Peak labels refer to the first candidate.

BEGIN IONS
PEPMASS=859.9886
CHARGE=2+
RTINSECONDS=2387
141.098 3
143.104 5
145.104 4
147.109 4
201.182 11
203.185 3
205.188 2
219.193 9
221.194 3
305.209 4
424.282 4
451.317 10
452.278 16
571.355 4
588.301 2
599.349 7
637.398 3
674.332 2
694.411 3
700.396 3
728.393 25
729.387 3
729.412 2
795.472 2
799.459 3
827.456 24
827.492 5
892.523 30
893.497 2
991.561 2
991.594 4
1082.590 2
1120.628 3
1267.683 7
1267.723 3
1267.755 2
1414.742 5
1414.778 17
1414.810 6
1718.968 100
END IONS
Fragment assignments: y1 +K[iTRAQ8plex] (451.32), y2 +W (637.40), y3 +G (694.41), y4 +T (795.47), y5 +P (892.52), y6 +V (991.59), y7 +E (1120.63), y8 +F (1267.68), b1 +[iTRAQ8plex]-F (452.28), b2 +F (599.35), b3 +E (728.39), b4 +V (827.46), b7 +PTG (1082.59), a1 (424.28), a2 (571.36), a3 (700.40), prec (1718.97)
Interpretation: [iTRAQ8plex]-FFEVPTGWK[iTRAQ8plex]
Match confidence: 0.99
Modified residues: an iTRAQ 8-plex tag on the N-terminus and an iTRAQ 8-plex tag on K9
Formula: C70[13C]14H123N17[15N]2O19
Precursor error: -1.5 ppm
Intensity explained: 71%
Bonds covered: 8 of 8
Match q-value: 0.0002
Order not shown by the fragments: none

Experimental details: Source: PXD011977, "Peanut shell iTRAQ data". The sample was sourced from Arachis hypogaea. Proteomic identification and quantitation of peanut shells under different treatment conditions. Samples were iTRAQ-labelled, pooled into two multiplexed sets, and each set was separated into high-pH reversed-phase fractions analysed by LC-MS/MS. Sample details: run type: fraction series; material: shell; extract: high-pH reversed-phase peptide fraction; itraq channels: mixed treatment conditions. The digestion used trypsin. What were the spectra measured on? TripleTOF 5600.